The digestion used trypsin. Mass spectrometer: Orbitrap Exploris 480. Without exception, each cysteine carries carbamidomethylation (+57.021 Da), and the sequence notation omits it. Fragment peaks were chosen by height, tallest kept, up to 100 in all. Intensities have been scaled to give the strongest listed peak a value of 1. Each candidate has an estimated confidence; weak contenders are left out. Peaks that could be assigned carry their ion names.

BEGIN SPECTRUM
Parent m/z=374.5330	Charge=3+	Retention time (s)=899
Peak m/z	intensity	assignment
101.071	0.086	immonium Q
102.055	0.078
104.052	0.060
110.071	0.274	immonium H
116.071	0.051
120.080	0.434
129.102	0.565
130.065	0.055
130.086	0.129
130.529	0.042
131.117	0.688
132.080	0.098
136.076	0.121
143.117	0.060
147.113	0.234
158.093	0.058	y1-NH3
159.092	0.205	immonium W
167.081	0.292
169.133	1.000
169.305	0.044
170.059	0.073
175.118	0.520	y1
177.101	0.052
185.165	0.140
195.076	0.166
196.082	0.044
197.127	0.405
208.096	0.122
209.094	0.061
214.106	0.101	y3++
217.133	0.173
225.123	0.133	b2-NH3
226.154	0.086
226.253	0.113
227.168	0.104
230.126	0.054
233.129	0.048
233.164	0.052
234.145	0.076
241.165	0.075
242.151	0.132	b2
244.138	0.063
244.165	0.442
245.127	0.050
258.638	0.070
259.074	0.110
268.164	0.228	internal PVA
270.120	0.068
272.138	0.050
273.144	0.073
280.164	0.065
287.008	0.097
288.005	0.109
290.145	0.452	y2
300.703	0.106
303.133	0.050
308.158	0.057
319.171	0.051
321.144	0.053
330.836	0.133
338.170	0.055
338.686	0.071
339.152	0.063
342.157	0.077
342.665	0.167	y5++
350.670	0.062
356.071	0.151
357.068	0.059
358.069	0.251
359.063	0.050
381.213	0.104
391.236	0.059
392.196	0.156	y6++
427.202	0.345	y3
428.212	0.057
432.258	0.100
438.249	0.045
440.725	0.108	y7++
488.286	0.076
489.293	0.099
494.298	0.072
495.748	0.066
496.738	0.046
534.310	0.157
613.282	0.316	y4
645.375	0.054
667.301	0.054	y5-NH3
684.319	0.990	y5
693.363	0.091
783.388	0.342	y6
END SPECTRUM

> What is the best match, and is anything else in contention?
IQPVAWHN[+0.9840]R
Confidence: very high

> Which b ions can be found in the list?
b2.

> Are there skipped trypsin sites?
There are none.

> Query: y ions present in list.
y1, y2, y3, y4, y5, y6 and y7.

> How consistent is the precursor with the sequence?
From the calculated m/z, 374.5332, an error of -0.5 ppm follows.